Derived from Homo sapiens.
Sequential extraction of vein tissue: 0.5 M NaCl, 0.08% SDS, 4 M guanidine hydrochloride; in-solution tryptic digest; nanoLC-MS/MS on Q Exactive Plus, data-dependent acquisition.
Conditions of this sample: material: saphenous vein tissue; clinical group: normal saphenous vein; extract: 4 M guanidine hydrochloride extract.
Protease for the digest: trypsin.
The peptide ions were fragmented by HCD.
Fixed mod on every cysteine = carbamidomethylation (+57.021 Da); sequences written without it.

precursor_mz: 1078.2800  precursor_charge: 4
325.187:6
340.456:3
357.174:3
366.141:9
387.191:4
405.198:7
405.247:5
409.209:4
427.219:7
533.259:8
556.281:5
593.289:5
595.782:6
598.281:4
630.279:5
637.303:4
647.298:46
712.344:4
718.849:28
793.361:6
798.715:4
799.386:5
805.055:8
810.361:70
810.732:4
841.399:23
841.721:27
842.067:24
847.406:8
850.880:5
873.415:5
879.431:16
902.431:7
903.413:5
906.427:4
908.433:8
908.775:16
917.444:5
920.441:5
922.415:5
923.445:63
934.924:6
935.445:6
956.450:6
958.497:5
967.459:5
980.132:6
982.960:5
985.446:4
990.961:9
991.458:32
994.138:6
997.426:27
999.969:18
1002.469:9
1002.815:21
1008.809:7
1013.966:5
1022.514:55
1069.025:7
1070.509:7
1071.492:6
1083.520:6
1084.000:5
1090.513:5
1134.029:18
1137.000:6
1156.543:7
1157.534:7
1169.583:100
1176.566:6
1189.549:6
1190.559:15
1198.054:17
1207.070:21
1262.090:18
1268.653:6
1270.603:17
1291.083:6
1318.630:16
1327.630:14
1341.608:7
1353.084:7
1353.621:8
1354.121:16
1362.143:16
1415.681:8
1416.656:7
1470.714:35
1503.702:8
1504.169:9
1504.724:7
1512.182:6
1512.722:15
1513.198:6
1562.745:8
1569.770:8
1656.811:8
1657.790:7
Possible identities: {"QTITFQECVHDDSRPALPSTQQLSVDSVFVLYNQEEK with an M+1 precursor": 0.80, "QTITFQECVHDDSRPALPSTQ(deam)QLSVDSVFVLYNQEEK": 0.05}
Species: Homo sapiens; Observed mass: 4309.091 Da (M+1 peak)
Peak identities for the leading candidate:
ion	m/z
y9	1169.58
y6	810.36
y7	923.45
y8	1022.51
y5	647.30
y12	1470.71
b17-NH3++	991.46
b17++	999.97
b22-NH3++	1262.09
b20-NH3++	1134.03
b22++	1270.60
b21-NH3++	1198.05
b23-NH3++	1318.63
b24-NH3++	1362.14
b17-H2O++	990.96
y14	1656.81
y13	1569.77
y4	533.26
b22+++	847.41
y3	405.20
b4-NH3	427.22
b3-H2O	325.19
y10	1268.65
b16-NH3++	934.92
y5-NH3	630.28
y7-NH3	906.43
y3-H2O	387.19